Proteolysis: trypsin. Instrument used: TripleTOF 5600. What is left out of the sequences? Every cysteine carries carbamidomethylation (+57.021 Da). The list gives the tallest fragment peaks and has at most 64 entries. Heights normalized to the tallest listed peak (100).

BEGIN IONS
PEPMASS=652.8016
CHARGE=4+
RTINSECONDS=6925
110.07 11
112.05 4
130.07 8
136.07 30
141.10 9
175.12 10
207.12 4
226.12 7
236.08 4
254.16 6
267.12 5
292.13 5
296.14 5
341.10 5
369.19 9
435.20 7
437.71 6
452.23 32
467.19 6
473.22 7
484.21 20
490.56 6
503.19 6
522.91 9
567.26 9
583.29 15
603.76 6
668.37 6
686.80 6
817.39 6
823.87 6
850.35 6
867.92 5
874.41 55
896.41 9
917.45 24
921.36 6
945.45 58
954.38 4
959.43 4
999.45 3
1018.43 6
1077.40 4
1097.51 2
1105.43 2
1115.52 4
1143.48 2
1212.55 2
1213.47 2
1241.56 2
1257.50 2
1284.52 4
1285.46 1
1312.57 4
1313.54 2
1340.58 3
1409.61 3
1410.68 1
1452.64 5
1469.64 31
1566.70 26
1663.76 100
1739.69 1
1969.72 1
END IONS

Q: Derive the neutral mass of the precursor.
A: From (m/z − 1.00728) × 4 we get 2607.177 Da.

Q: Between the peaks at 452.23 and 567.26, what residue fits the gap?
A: The difference is 115.03, which corresponds to aspartate (D), residue mass 115.03.

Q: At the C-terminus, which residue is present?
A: Arginine [R].

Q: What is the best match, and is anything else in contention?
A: RPDDVAYGAPPPAYGGGREDDYGGR [secure]

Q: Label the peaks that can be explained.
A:
175.12,y1+
452.23,y4+
567.26,y5+
686.80,y13++
1469.64,y14+
490.56,y14+++
1566.70,y15+
522.91,y15+++
1663.76,y16+
896.41,y18++
254.16,b2+
369.19,b3+
484.21,b4+
583.29,b5+
817.39,b7+
874.41,b8+
437.71,b8++
945.45,b9+
473.22,b9++
435.20,y4-NH3+
1284.52,y12-NH3+
1452.64,y14-NH3+
823.87,y16-NH3++
467.19,b4-NH3+
917.45,a9+
226.12,GAP internal
136.07,immonium Y

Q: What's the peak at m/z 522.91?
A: The ion y15+++ accounts for m/z 522.91: the last 15 residues (PPAYGGGREDDYGGR), charge 3+.

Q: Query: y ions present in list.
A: y1, y4, y5, y13, y14, y15, y16 and y18.

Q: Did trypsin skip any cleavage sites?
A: 1 missed, following R18.